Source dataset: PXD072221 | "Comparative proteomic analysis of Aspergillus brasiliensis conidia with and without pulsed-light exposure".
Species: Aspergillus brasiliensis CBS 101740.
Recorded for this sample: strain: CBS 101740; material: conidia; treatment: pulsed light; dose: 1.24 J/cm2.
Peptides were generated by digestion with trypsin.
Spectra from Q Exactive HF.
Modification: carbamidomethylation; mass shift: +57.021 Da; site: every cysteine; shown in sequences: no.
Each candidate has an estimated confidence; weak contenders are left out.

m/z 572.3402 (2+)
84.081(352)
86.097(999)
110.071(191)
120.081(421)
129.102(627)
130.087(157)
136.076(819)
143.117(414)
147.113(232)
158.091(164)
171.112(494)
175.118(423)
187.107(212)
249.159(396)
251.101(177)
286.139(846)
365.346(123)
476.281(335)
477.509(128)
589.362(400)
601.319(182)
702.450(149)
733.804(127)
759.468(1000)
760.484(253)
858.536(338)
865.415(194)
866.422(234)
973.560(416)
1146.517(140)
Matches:
1. VADVGLITTVR (prob. 99%)
Modifications: none; Formula: C50H90N14O16; Monoisotopic mass: 1142.6659 Da; Explained intensity: 55%; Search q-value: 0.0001; Source protein: Uncharacterized protein (ASPBRDRAFT_113156, A0A1L9V3G8); Residues: 531-541; Taxon: Aspergillus brasiliensis
Matched peaks: 175.118 (y1); 476.281 (y4); 589.362 (y5); 702.450 (y6); 759.468 (y7); 858.536 (y8); 973.560 (y9); 171.112 (b2); 286.139 (b3); 158.091 (y1-NH3); 143.117 (a2); 86.097 (L/I immonium)